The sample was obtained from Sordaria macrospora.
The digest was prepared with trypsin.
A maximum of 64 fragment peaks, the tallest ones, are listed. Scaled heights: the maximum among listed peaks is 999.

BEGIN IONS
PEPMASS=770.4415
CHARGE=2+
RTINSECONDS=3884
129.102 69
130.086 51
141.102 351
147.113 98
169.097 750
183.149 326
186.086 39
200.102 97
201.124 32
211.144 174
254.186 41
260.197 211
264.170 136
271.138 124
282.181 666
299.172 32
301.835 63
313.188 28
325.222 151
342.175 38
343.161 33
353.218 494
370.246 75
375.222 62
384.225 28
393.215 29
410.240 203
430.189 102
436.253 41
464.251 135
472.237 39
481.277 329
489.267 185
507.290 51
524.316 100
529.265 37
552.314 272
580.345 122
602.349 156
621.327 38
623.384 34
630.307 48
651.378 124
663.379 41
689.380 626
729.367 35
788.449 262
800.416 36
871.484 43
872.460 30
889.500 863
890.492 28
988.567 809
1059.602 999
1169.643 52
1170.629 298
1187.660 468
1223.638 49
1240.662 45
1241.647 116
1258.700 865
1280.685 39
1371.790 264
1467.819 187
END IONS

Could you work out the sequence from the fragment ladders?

The precursor, m/z 770.4415 with charge state 2+, has neutral mass 1538.868 Da.

Start at 19.018 (water plus a proton) and follow the y series from the C-terminus:
y1 147.113: +128.095 = K
y2 260.197: +113.084 = L/I
y3 375.222: +115.025 = D
y4 489.267: +114.045 = N
y5 602.349: +113.082 = L/I
y6 689.380: +87.031 = S
y7 788.449: +99.069 = V
y8 889.500: +101.051 = T
y9 988.567: +99.067 = V
y10 1059.602: +71.035 = A
y11 1187.660: +128.058 = Q
y12 1258.700: +71.040 = A
y13 1371.790: +113.090 = L/I
Going from the last y ion to the whole peptide (MH+): 168.09 = tentatively A + P, order unknown

Beginning at a proton (1.007), read the b ions from the N-terminus:
b2 169.097: +168.090 = tentatively A + P, order unknown
b3 282.181: +113.084 = L/I
b4 353.218: +71.037 = A
b5 481.277: +128.059 = Q
b6 552.314: +71.037 = A
b7 651.378: +99.064 = V
b? 1280.685: +629.307 = a gap that this step does not resolve
From the final b ion to the full peptide (MH+, water subtracted): 241.18 = tentatively K + L/I, order unknown

Combined: [gap 168.090]LAQAVTVSLNDLK. These steps give only the mass of each gap. Any L could be I.

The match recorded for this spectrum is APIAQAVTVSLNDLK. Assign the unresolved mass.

AP weighs 168.090, for the gap of 168.090.
The whole peptide comes to 1538.867 Da, against 1538.868 measured.

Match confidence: confident
Fragment annotation:
  147.113 y1
  260.197 y2
  375.222 y3
  489.267 y4
  602.349 y5
  689.380 y6
  788.449 y7
  889.500 y8
  988.567 y9
  1059.602 y10
  1187.660 y11
  1258.700 y12
  1371.790 y13
  169.097 b2
  282.181 b3
  353.218 b4
  481.277 b5
  552.314 b6
  651.378 b7
  1280.685 b13
  129.102 y1-H2O
  130.086 y1-NH3
  472.237 y4-NH3
  871.484 y8-H2O
  1169.643 y11-H2O
  1170.629 y11-NH3
  264.170 b3-H2O
  464.251 b5-NH3
  141.102 a2
  254.186 a3
  325.222 a4
  524.316 a6
  623.384 a7
  183.149 internal-PI-CO
  200.102 internal-AQ
  201.124 internal-VT
  211.144 internal-PI
  271.138 internal-AQA
  299.172 internal-QAV
  313.188 internal-IAQ
  343.161 internal-LND
  384.225 internal-IAQA
  410.240 internal-PIAQ
  430.189 internal-SLND
  580.345 internal-PIAQAV